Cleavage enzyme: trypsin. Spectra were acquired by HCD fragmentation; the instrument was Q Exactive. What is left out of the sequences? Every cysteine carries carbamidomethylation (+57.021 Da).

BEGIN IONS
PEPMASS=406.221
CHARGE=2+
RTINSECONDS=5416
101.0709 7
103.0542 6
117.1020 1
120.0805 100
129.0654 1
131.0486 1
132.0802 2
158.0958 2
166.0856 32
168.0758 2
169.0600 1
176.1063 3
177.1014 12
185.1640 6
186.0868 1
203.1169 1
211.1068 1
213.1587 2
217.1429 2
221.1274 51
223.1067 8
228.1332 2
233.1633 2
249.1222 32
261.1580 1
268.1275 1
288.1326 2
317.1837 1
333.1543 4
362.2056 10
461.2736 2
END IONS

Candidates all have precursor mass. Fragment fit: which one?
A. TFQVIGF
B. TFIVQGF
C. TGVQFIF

The peptide is TFIVQGF (B).

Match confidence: fairly high
Peak identities: 101.0709 (imm(Q)), 120.0805 (imm(F)), 166.0856 (y(1)), 185.1640 (internal IV-CO), 186.0868 (internal QG), 213.1587 (internal IV), 221.1274 (a(2)), 223.1067 (y(2)), 228.1332 (internal VQ), 233.1633 (internal FI-CO), 249.1222 (b(2)), 261.1580 (internal FI), 333.1543 (y(3)-H2O), 362.2056 (b(3)), 461.2736 (b(4))